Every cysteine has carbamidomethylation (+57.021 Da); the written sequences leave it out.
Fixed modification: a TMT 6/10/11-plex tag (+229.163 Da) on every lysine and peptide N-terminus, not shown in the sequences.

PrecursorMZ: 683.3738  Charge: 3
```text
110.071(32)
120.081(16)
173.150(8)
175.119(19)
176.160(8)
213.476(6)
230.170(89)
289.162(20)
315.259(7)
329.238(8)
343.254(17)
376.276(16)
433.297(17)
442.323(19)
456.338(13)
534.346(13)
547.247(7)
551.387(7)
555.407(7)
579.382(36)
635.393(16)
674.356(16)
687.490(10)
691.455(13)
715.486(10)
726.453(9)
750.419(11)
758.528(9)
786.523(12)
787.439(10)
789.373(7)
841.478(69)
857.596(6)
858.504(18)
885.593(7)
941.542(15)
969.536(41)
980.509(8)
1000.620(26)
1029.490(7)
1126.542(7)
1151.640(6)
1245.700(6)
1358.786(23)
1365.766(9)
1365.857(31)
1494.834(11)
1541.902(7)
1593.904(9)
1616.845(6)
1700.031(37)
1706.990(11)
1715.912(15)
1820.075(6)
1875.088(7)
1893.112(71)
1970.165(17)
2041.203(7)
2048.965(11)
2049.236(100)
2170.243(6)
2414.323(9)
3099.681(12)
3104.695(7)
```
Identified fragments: 376.276 = y1 | 433.297 = y2 | 534.346 = y3 | 635.393 = y4 | 750.419 = y5 | 980.509 = y7 | 329.238 = b1 | 442.323 = b2 | 579.382 = b3 | 726.453 = b4 | 841.478 = b5 | 969.536 = b6 | 1151.640 = b8-H2O | 551.387 = a3 | 941.542 = a6 | 110.071 = imm H | 120.081 = imm F | 230.170 = whole tag
Best candidate: VLHFDQVTEN[Deamidated]TTGK - 99%
Modifications: deamidation on N10
Calculated monoisotopic mass: 2047.0992 Da
Precursor mass error: +0.2 ppm
Intensity explained: 38%
Backbone bonds with an ion: 12 of 13
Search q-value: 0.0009
Precursor neutral mass: 2047.100 Da
Residues the ladder does not order: T8-E9

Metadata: The sample is from Homo sapiens. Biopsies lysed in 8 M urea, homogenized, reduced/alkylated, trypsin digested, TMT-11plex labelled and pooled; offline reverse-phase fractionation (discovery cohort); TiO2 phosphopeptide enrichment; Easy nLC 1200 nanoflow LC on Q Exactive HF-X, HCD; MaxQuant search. Sample conditions: material: esophageal biopsy; multiplexed: Barrett's esophagus, paired adjacent normal and non-Barrett's control biopsies. Digest: trypsin. Acquisition was done on Q Exactive HF-X. Fragments with a clear isotope pattern were recalculated as singly charged ions.